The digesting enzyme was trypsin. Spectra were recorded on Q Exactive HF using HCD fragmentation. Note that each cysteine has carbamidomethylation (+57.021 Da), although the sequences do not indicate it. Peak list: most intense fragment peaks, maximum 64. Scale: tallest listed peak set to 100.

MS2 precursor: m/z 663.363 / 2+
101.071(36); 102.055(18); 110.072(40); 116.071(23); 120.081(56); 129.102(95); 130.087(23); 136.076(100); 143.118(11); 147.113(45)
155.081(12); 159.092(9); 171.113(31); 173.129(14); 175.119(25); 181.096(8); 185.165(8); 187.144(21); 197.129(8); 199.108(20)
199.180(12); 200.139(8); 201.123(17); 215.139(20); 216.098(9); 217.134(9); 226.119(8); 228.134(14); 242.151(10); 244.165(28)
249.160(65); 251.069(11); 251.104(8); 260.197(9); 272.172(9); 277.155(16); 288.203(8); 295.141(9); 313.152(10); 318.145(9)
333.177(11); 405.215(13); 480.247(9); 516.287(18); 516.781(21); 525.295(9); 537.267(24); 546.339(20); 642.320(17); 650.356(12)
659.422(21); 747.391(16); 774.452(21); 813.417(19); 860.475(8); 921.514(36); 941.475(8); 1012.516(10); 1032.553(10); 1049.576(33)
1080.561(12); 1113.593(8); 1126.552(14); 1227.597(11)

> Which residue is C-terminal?
K, lysine.

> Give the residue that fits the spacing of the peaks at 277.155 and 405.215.
The residue matching the gap of 128.060 is glutamine (Q), residue mass 128.059.

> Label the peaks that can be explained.
- y1 +K, 147.11
- y5, 546.34
- y6 +L, 659.42
- y7 +D, 774.45
- y8 +F, 921.51
- y9 +Q, 1049.58
- y9^2, 525.30
- b2 +YI, 277.16
- b3 +Q, 405.22
- y1-H2O, 129.10
- y1-NH3, 130.09
- y9-NH3, 1032.55
- y9-H2O^2, 516.29
- y9-NH3^2, 516.78
- a2, 249.16
- Imm-Q, 101.07
- Imm-F, 120.08
- Imm-Y, 136.08

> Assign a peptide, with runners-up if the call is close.
YIQFDLGSVRK (confidence 99%)

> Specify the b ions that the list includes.
b2 and b3.

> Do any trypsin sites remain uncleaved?
Uncut after R10; total 1.